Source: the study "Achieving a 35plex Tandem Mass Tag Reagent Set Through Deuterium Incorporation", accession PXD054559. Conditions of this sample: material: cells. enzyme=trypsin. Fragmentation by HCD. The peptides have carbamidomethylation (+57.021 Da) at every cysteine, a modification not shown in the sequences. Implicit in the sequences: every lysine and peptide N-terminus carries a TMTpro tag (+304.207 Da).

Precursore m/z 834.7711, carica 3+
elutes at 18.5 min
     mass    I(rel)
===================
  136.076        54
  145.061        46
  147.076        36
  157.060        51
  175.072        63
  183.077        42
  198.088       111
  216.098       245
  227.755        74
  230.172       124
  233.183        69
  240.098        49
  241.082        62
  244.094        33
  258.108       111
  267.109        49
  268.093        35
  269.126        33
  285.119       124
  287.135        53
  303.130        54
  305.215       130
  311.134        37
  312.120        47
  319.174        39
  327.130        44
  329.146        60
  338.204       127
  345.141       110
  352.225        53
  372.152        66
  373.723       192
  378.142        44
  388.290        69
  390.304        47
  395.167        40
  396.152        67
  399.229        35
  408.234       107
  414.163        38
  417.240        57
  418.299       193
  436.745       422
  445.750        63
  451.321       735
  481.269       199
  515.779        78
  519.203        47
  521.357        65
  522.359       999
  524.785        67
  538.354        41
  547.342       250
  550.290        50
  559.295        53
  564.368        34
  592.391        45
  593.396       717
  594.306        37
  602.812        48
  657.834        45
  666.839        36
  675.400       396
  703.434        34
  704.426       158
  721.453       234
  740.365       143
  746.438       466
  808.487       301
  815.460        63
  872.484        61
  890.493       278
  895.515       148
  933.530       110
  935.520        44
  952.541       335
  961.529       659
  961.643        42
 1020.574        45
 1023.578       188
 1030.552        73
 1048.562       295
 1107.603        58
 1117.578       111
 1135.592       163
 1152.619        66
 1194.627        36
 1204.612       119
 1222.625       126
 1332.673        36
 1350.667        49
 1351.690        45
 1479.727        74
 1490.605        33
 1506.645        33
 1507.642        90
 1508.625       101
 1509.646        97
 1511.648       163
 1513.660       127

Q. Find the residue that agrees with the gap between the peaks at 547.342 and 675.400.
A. Observed difference: 128.058. Matching residue: glutamine (Q). Residue mass: 128.059.

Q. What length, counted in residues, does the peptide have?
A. A total of 20 residues.

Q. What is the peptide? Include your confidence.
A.
1) LEQASGASSSQEAGSSQAAK, probability 99%

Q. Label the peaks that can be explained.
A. 145.061: int SG; 147.076: int SS-CO; 157.060: int SS-H2O; 175.072: int SS; 198.088: int SQ-H2O; 216.098: int SQ; 240.098: int EQ-H2O; 258.108: int EQ; 269.126: int QAS-H2O; 285.119: int SSQ-H2O; 287.135: int QAS; 303.130: int SSQ; 305.215: whole tag; 311.134: int EQA-H2O; 327.130: int SQE-H2O; 329.146: int EQA; 345.141: int SQE; 390.304: a(1); 418.299: b(1); 451.321: y(1); 522.359: y(2); 547.342: b(2); 593.396: y(3); 675.400: b(3); 704.426: y(4)-NH3; 721.453: y(4); 746.438: b(4); 808.487: y(5); 815.460: b(5)-H2O; 872.484: b(6)-H2O; 890.493: b(6); 895.515: y(6); 933.530: a(7); 935.520: y(7)-NH3; 952.541: y(7); 961.529: b(7); 1023.578: y(8); 1030.552: b(8)-H2O; 1048.562: b(8); 1107.603: a(9); 1117.578: b(9)-H2O; 1135.592: b(9); 1152.619: y(9); 1194.627: a(10); 1204.612: b(10)-H2O; 1222.625: b(10); 1332.673: b(11)-H2O; 1479.727: b(12)

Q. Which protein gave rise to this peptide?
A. tRNA-splicing endonuclease subunit Sen34 (TSEN34, Q9BSV6), residues 127 to 146.